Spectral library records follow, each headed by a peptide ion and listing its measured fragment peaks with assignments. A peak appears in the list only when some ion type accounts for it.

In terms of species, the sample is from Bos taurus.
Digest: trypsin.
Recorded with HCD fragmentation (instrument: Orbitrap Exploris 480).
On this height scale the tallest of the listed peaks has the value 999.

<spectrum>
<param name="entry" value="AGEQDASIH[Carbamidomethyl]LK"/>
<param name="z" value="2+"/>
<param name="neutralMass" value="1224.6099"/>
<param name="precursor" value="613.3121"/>
<mz_array>129.066 129.102 130.086 147.113 159.076 187.071 240.098 244.092 258.108 260.197 308.171 315.130 454.277 475.756 476.248 484.761 540.279 567.361 577.794 654.393 725.431 840.457 951.490 968.516</mz_array>
<intensity_array>486 270 164 248 171 333 217 117 342 134 155 105 467 215 394 96 156 177 143 506 602 999 418 369</intensity_array>
<ann>"b2" "y1-18" "y1-17" "y1" "internal AS" "internal GE" "b3-18" "internal QD" "b3" "y2" "internal IH[Carbamidomethyl]" "internal GEQ" "y3" "y8-18^2+" "y8-17^2+" "y8^2+" "y9-18^2+" "y4" "y10^2+" "y5" "y6" "y7" "y8-17" "y8"</ann>
</spectrum>
How sure: 90%

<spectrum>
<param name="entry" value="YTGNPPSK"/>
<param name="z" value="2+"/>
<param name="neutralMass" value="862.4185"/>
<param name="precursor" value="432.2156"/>
<mz_array>129.102 130.086 136.076 147.113 237.123 331.198 428.250 599.315 700.362</mz_array>
<intensity_array>260 101 999 166 199 79 541 193 232</intensity_array>
<ann>"y1-18" "y1-17" "Imm-Y" "y1" "a2" "y3" "y4" "y6" "y7"</ann>
</spectrum>
How sure: 99%

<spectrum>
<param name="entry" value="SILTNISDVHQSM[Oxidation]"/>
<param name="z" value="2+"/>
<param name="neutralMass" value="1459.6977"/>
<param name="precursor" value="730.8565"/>
<mz_array>110.071 173.128 187.144 201.123 215.139 216.098 266.125 311.171 314.207 329.182 439.193 518.203 617.271 755.333 819.330 932.414 982.457 1046.456 1083.505 1147.506 1260.585</mz_array>
<intensity_array>349 999 88 831 130 135 115 78 200 112 96 289 209 89 546 180 110 196 97 231 76</intensity_array>
<ann>"Imm-H" "a2" "internal LT-28" "b2" "internal LT" "internal TN" "internal HQ" "internal LTN-18" "b3" "internal LTN" "internal SDVH" "y4" "y5" "y7-64" "y7" "y8" "y9-64" "y9" "y10-64" "y10" "y11"</ann>
</spectrum>
How sure: 98%